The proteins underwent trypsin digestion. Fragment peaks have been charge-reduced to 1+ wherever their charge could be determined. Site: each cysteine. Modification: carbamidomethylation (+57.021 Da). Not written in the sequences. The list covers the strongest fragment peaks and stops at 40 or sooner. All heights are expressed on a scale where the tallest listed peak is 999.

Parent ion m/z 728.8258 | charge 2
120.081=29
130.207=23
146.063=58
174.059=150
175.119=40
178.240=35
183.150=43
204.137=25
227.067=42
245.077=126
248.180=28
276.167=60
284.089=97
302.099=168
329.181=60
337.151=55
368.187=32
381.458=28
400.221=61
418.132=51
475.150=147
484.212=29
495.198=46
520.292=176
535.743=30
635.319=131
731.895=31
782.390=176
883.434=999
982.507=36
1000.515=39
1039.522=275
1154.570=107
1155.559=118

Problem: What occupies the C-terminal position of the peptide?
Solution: It is arginine (R).

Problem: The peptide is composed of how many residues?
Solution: 12 amino acid residues.

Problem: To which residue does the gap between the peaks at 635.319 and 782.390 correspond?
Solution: Gap of 147.071 observed, consistent with residue mass 147.068 for phenylalanine (F).

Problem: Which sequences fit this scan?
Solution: [Acetyl]-MEDGVTFDMITR
P(correct): 99%

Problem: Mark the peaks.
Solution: 883.434 [y7], 1039.522 [y9], 782.390 [y6], 520.292 [y4], 302.099 [internal EDG], 174.059 [b1], 475.150 [b4], 635.319 [y5], 245.077 [internal ED], 284.089 [internal EDG-H2O], 276.167 [y2], 146.063 [a1], 418.132 [b3], 227.067 [internal ED-H2O], 175.119 [y1], 982.507 [y8], 120.081 [imm. F]